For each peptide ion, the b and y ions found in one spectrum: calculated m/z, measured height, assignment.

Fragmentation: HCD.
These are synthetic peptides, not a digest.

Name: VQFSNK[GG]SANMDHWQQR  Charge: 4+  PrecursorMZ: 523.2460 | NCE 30
175.119  16 (y1+); 228.134  38 (b2+); 303.178  7 (y2+); 377.691  23 (y5++); 431.236  15 (y3+)
435.204  8 (y6++); 462.235  6 (b4+); 500.725  18 (y7++); 505.569  8 (y11+++); 553.916  6 (b13+++)
557.746  30 (y8++); 572.594  19 (y13+++); 593.265  38 (y9++); 617.315  30 (y4+); 621.617  40 (y14+++)
636.781  100 (y10++); 754.374  18 (y5+); 757.849  23 (y11++); 814.871  19 (y12++); 858.387  23 (y13++)
869.401  18 (y6+); 1000.442  5 (y7+); 1114.485  7 (y8+)

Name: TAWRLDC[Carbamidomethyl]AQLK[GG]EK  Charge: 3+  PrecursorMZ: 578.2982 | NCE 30
147.113  13 (y1+); 173.092  33 (b2+); 258.140  7 (b4++); 276.155  10 (y2+); 372.195  7 (b6++)
452.211  8 (b7++); 487.729  4 (b8++); 515.273  5 (b4+); 518.293  35 (y3+); 631.377  36 (y4+)
687.862  9 (y10++); 743.383  19 (b6+); 759.436  19 (y5+); 780.901  100 (y11++); 816.420  23 (y12++)
830.473  10 (y6+); 903.414  12 (b7+); 974.451  14 (b8+); 990.504  3 (y7+); 1102.510  9 (b9+)

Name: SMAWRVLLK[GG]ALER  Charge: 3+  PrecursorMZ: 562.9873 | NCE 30
175.119  6 (y1+); 219.080  15 (b2+); 290.117  3 (b3+); 304.162  4 (y2+); 365.714  3 (y5++)
417.246  8 (y3+); 422.256  3 (y6++); 488.283  19 (y4+); 606.383  6 (y9++); 632.297  3 (b5+)
699.422  24 (y10++); 730.421  11 (y5+); 734.941  100 (y11++); 800.461  3 (y12++); 843.505  6 (y6+)
844.450  8 (b7+); 956.589  1 (y7+); 957.534  7 (b8+)

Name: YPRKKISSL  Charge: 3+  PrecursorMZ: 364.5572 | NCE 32
132.102  80 (y1+); 219.134  31 (y2+); 261.123  2 (b2+); 273.163  1 (b4++); 306.166  4 (y3+)
337.211  11 (b5++); 338.224  5 (y6++); 393.753  15 (b6++); 416.274  3 (y7++); 417.224  9 (b3+)
437.269  15 (b7++); 464.801  100 (y8++); 480.785  25 (b8++); 545.319  14 (b4+); 547.345  3 (y5+)
673.414  13 (b5+); 675.440  5 (y6+); 786.498  3 (b6+)

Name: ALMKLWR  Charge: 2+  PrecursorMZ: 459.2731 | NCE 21
175.119  10 (y1+); 185.128  44 (b2+); 301.692  6 (y4++); 316.169  8 (b3+); 361.198  18 (y2+)
367.213  98 (y5++); 423.755  33 (y6++); 444.264  3 (b4+); 474.282  51 (y3+); 557.348  8 (b5+)
602.377  58 (y4+); 733.418  100 (y5+); 743.427  7 (b6+); 846.502  2 (y6+)

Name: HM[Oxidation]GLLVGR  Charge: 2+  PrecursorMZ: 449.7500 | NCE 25
175.119  5 (y1+); 232.140  7 (y2+); 285.102  49 (b2+); 331.209  6 (y3+); 342.123  2 (b3+)
381.221  10 (y7++); 444.293  15 (y4+); 455.207  6 (b4+); 557.377  6 (y5+); 568.291  4 (b5+)
614.398  100 (y6+); 667.360  4 (b6+); 724.381  2 (b7+); 761.434  50 (y7+)

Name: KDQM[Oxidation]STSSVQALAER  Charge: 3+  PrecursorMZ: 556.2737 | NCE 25
175.119  9 (y1+); 244.645  4 (y4++); 280.164  2 (y5++); 304.162  10 (y2+); 344.193  15 (y6++)
354.155  5 (b6++); 375.199  45 (y3+); 393.727  7 (y7++); 441.187  4 (b8++); 488.283  55 (y4+)
490.721  8 (b9++); 519.223  6 (b4+); 554.751  17 (b10++); 559.320  90 (y5+); 590.269  23 (b11++)
606.255  2 (b5+); 646.811  4 (b12++); 687.378  100 (y6+); 707.303  11 (b6+); 786.447  7 (y7+)
794.335  11 (b7+); 873.479  5 (y8+); 881.367  34 (b8+); 960.511  5 (y9+); 980.435  24 (b9+)
1179.531  4 (b11+)

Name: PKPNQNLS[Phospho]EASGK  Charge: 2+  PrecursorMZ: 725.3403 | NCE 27
147.113  5 (y1+); 204.134  12 (y2+); 226.155  100 (b2+); 291.166  16 (y3+); 362.203  11 (y4+)
491.246  8 (y5+); 612.766  98 (y11++); 658.244  8 (y6+); 679.352  5 (b6+); 792.436  6 (b7+)
885.371  5 (y8+); 1159.514  3 (b10+); 1224.526  90 (y11+); 1246.546  4 (b11+)